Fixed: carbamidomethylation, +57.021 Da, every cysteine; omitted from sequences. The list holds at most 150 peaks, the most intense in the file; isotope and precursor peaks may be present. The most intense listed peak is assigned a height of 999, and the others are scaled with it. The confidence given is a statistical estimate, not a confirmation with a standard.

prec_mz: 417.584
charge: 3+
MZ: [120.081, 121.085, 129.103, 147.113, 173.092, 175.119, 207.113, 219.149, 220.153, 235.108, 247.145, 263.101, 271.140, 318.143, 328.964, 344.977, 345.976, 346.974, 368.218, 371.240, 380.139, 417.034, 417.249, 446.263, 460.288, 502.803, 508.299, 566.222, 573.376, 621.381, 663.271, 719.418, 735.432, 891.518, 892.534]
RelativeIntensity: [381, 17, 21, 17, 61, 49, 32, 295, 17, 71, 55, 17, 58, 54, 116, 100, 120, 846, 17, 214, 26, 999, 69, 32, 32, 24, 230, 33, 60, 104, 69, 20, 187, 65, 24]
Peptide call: FVLGVNIHPVR
How sure: confident
Intensity explained: 38% | Backbone bonds with an ion: 7 of 10 | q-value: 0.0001 | Observed mass: 1249.730 Da | Stretches of unproven order: F1-V2, G4-V5, P9-V10
Ion assignments: [(175.119, "y1+"), (371.240, "y3+"), (508.299, "y4+"), (621.381, "y5+"), (735.432, "y6+"), (368.218, "y6++"), (891.518, "y8+"), (446.263, "y8++"), (502.803, "y9++"), (247.145, "b2+"), (219.149, "a2+"), (271.140, "internal GVN"), (120.081, "Imm-F"), (121.085, "Imm-F iso1"), (220.153, "a2+ iso1")]

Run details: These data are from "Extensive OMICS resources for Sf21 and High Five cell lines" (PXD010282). The study covers Spodoptera frugiperda and Trichoplusia ni. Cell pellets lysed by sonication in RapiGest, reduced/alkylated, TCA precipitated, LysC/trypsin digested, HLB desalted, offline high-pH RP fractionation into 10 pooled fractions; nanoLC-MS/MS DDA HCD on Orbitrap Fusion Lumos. Digested with trypsin. Peaks come from MaxQuant's processed lists, in which most multiply charged fragments are given as 1+.